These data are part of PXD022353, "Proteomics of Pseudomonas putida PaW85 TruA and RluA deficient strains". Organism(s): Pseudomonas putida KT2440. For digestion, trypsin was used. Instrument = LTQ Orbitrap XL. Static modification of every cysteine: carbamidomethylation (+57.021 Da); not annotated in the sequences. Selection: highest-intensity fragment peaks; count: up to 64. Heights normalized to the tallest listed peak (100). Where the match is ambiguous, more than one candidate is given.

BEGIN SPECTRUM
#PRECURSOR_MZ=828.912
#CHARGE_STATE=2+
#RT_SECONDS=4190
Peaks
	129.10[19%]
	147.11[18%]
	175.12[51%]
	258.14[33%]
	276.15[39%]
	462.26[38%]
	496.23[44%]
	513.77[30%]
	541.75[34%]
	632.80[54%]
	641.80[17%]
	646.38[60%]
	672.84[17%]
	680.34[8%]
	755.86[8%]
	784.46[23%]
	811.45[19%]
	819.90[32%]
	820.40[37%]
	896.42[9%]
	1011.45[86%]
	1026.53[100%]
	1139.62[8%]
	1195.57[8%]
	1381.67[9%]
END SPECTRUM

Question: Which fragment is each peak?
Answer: y1-H2O (129.10), y1 (147.11), y2-H2O (258.14), y2 (276.15), y4 (462.26), b4 (496.23), b10²⁺ (541.75), b12-H2O²⁺ (632.80), b12²⁺ (641.80), y6 (646.38), b6 (680.34), b14²⁺ (755.86), prec-H2O²⁺ (819.90), prec-NH3²⁺ (820.40), b8 (896.42), b9 (1011.45), b11 (1195.57), b13 (1381.67)

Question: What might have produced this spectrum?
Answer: RSHDALSEN(deam)ALSVEK, almost certain, 99%

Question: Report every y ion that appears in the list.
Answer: y1, y2, y4 and y6.